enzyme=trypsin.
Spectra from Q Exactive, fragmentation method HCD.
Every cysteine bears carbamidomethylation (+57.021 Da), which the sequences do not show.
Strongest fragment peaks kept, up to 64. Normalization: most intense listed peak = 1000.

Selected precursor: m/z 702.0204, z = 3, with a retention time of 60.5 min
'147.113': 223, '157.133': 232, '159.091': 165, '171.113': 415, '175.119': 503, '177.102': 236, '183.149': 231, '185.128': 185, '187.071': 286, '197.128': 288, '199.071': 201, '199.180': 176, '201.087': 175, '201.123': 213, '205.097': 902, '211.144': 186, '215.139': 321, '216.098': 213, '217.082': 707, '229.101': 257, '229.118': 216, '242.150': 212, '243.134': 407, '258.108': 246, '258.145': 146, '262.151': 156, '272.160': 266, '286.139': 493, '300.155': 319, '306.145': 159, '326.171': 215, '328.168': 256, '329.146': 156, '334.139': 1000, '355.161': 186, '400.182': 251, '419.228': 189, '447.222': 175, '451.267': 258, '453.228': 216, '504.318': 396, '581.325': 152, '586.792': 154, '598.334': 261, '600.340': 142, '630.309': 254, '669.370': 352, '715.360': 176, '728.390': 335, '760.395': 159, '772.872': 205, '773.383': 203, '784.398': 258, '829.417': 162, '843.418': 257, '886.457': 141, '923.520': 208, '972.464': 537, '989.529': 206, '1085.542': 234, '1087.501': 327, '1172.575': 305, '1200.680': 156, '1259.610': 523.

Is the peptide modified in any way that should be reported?
No, nothing to report.

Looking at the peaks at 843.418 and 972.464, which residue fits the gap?
Gap of 129.046 observed, consistent with residue mass 129.043 for glutamate (E).

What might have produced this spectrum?
FGEIIDGLSSLEDFKMFR
Assignment confidence: secure
Could also be: n/a

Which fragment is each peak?
175.119 [y1], 177.102 [a2], 205.097 [b2], 258.145 [GLS internal], 286.139 [IDG internal], 300.155 [GEI internal], 306.145 [a3], 334.139 [b3], 419.228 [a4], 447.222 [b4], 453.228 [y3], 581.325 [y4], 586.792 [y9²⁺], 630.309 [y10²⁺], 715.360 [y12²⁺], 728.390 [y5], 772.872 [y13²⁺], 829.417 [y14²⁺], 843.418 [y6], 972.464 [y7], 1085.542 [y8], 1172.575 [y9], 1259.610 [y10]

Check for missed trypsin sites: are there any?
1, C-terminal to K15.

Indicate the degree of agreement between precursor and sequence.
Computed m/z 702.0188, giving +2.2 ppm error.

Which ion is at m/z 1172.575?
The ion y9 gives the peak at m/z 1172.575; it corresponds to the last 9 residues (SLEDFKMFR), charge 1+.

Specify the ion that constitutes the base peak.
The peak at m/z 334.139 comes from b3, that is, the first 3 residues (FGE), charge 1+.